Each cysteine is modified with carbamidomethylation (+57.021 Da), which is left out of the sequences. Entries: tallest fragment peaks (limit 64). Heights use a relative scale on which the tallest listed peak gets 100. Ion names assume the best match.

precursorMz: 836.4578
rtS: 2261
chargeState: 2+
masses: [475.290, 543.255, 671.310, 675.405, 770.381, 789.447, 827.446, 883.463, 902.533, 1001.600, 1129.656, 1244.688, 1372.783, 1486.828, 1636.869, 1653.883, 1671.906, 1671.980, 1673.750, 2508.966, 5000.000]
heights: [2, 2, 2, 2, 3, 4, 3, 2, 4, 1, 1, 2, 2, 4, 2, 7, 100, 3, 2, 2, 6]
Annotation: 475.290 = y5 | 675.405 = y7 +SI | 789.447 = y8 +N | 902.533 = y9 +I | 1001.600 = y10 +V | 1129.656 = y11 +Q | 1244.688 = y12 +D | 1372.783 = y13 +K | 1486.828 = y14 +N | 543.255 = b5 | 671.310 = b6 +Q | 770.381 = b7 +V | 883.463 = b8 +I | 827.446 = p-H2O(2+) | 1671.906 = p
Best candidate: GQNKDQVINSIGALSK
Match confidence: 0.50
Alternative assignments: GQNKDQVLNSIGALSK (confidence 0.50)
Precursor neutral mass: 1670.901 Da

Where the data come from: In terms of species, the sample is from Adineta vaga. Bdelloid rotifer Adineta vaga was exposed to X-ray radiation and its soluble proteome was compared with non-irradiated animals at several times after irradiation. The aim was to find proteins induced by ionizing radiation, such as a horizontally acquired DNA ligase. Sample conditions: material: whole animal soluble protein extract. Proteolysis: trypsin. The instrument used was timsTOF Pro.